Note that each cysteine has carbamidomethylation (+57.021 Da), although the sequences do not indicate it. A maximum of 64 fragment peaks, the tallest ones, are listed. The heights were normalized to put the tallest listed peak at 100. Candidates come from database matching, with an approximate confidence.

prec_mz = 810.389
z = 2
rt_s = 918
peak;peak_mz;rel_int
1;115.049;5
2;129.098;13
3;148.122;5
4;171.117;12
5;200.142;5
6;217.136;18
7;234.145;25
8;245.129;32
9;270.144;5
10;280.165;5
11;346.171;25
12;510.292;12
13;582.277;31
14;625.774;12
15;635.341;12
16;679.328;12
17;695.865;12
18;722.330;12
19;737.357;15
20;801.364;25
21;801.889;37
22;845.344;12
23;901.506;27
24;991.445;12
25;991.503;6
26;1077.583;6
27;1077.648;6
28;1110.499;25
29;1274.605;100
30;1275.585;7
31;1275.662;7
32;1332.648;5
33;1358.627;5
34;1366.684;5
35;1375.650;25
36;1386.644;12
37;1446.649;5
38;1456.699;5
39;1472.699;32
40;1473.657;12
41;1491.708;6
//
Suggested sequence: FPTPVSHNDDLYSK - 0.99
Formula: C73H106N18O24; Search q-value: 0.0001; Residues whose order the peaks leave open: P4-S6, H7-D10, L11-Y12
Ion assignments: a2 at 217.136; y2 at 234.145; b2 at 245.129; b3 at 346.171; y4 at 510.292; y12-H2O 2+ at 679.328; y6-H2O at 722.330; p-NH3 2+ at 801.889; y8 at 991.445; b10 at 1110.499; y11 at 1274.605; y12-NH3 at 1358.627; y12 at 1375.650; b12 at 1386.644; y13 at 1472.699; b13 at 1473.657

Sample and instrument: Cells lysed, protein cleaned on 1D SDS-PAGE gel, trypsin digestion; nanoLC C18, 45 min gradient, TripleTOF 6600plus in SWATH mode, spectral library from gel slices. Conditions of this sample: organism: Schwanniomyces etchellsii; strain: CECT 11406; material: yeast cells. Proteins were subjected to digestion with trypsin. Instrument: TripleTOF 6600+.